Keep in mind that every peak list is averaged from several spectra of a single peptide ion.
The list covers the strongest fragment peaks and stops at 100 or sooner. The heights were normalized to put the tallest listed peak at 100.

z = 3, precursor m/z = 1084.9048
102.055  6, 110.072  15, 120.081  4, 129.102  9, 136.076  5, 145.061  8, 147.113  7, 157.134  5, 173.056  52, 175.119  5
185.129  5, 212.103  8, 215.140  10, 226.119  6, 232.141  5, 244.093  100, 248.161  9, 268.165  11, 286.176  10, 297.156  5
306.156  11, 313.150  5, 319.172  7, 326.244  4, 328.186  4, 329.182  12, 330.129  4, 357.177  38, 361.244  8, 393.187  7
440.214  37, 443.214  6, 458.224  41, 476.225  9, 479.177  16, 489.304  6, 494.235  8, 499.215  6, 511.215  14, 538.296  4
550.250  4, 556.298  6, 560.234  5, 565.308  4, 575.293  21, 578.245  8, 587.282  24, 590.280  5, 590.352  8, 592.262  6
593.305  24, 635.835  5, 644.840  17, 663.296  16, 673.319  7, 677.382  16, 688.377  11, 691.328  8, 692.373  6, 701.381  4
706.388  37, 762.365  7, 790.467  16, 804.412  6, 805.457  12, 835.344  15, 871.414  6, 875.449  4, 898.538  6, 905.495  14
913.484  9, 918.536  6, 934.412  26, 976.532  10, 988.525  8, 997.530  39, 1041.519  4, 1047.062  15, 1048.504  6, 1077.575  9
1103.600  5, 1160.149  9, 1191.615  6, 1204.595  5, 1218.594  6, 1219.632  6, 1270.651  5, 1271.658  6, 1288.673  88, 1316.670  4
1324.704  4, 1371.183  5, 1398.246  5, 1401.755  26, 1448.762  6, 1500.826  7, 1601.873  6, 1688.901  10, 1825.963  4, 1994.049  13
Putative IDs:
1. [Carbamyl]-EALTFDDVLLVPAHSTVLPNTADLSTQLTK, 99%
Modifications: carbamylation on the N-terminus; Elemental formula: C144H234N36O49; Monoisotopic mass: 3251.6925 Da; Matched intensity: 77%; Species: Escherichia coli
What each peak is: 102.055 (immonium E); 110.072 (immonium H); 120.081 (immonium F); 129.102 (y1-H2O); 145.061 (a1); 147.113 (y1); 157.134 (int AL-CO); 173.056 (b1); 185.129 (int AL); 212.103 (int PN); 215.140 (int LT); 244.093 (b2); 248.161 (y2); 268.165 (int VPA); 286.176 (int ALT); 306.156 (int PAH); 313.150 (int PNT); 326.244 (int VLL); 328.186 (int DVL); 329.182 (a3); 330.129 (int DDV); 357.177 (b3); 361.244 (y3); 393.187 (int PAHS); 440.214 (b4-H2O); 443.214 (int DDVL); 458.224 (b4); 479.177 (int TFDD); 489.304 (y4); 494.235 (int PAHST); 499.215 (int PNTAD); 587.282 (b5-H2O); 590.352 (y5); 593.305 (int PAHSTV); 635.835 (y12-H2O++); 644.840 (y12++); 677.382 (y6); 692.373 (y13-H2O++); 701.381 (y13++); 790.467 (y7); 835.344 (b7); 905.495 (y8); 913.484 (y17++); 934.412 (b8); 976.532 (y9); 988.525 (y19-H2O++); 997.530 (y19++); 1047.062 (y20++); 1077.575 (y10); 1103.600 (y21++); 1160.149 (y22++); 1191.615 (y11); 1270.651 (y12-H2O); 1271.658 (y12-NH3); 1288.673 (y12); 1324.704 (y25++); 1398.246 (y26++); 1401.755 (y13); 1448.762 (y27++); 1500.826 (y14); 1601.873 (y15); 1688.901 (y16); 1825.963 (y17); 1994.049 (y19)

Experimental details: Organism(s): Escherichia coli. Fragmentation method: HCD.